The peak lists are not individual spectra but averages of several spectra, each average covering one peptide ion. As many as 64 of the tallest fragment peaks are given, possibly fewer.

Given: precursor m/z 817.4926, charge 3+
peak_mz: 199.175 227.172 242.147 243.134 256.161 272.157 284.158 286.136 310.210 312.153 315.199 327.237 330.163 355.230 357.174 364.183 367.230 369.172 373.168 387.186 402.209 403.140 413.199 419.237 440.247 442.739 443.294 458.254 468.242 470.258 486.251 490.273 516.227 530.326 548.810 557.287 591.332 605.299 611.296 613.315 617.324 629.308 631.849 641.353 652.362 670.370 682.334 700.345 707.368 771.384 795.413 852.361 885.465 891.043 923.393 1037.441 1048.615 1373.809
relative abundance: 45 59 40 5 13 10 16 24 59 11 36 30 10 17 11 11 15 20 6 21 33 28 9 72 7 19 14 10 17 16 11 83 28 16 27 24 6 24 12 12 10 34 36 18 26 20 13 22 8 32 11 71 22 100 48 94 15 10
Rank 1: ALGIDTVPVLVGPVSYLLLSKPAK, probability 0.90
PTMs: none
Formula: C116H196N26O31
Theoretical neutral mass: 2449.4560 Da
Backbone bonds with an ion: 7 of 23
Stretches of unproven order: A1-G3, T6-V7, P8-L19, P22-K24
Identified fragments:
- y3, 315.199
- y4, 443.294
- y5, 530.326
- y17++, 891.043
- y20++, 1048.615
- b3, 242.147
- b4, 355.230
- b5, 470.258
- b7, 670.370
- b7-H2O, 652.362
- a4, 327.237

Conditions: Sample organism: Zea mays. Which fragmentation method? CID.